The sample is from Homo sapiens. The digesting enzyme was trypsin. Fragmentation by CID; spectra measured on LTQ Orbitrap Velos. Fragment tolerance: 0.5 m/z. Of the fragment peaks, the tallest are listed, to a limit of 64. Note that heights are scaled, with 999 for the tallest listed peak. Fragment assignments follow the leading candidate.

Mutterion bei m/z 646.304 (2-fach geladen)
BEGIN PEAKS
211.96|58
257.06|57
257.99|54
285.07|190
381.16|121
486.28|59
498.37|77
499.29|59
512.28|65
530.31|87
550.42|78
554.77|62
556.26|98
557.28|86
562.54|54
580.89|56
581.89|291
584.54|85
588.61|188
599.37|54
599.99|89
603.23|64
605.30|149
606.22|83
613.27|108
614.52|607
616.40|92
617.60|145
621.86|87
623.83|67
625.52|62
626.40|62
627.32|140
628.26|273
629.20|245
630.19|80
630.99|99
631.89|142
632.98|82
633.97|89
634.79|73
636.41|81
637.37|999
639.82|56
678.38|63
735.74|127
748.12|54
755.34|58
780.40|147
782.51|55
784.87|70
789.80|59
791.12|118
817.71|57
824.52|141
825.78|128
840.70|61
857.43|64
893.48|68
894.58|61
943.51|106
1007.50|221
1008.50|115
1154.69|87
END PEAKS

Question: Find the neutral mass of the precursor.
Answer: 1290.593 Da, i.e. (m/z − 1.00728) × 2.

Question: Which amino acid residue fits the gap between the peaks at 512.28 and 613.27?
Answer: gap=100.99; residue=threonine (T); residue mass=101.05

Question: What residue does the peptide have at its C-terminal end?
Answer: It is arginine (R).

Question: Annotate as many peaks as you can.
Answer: 780.40 is y6; 893.48 is y7; 1007.50 is y8; 1154.69 is y9; 285.07 is b2; 512.28 is b4; 613.27 is b5; 857.43 is b7; 381.16 is b3-18; 257.06 is a2; 637.37 is p-18^2; 1008.50 is y8 isotope

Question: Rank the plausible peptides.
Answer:
1) HFNITEDM(+15.99)LR [confident]

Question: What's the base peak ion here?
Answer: m/z 637.37: p-18^2, the whole peptide after loss of water.

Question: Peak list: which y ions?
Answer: y6, y7, y8 and y9.

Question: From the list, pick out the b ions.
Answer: b2, b4, b5 and b7.

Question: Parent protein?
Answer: RNA-binding protein 39 (RBM39, Q14498), residues 258 to 267; number of other genes with the same peptide: 1.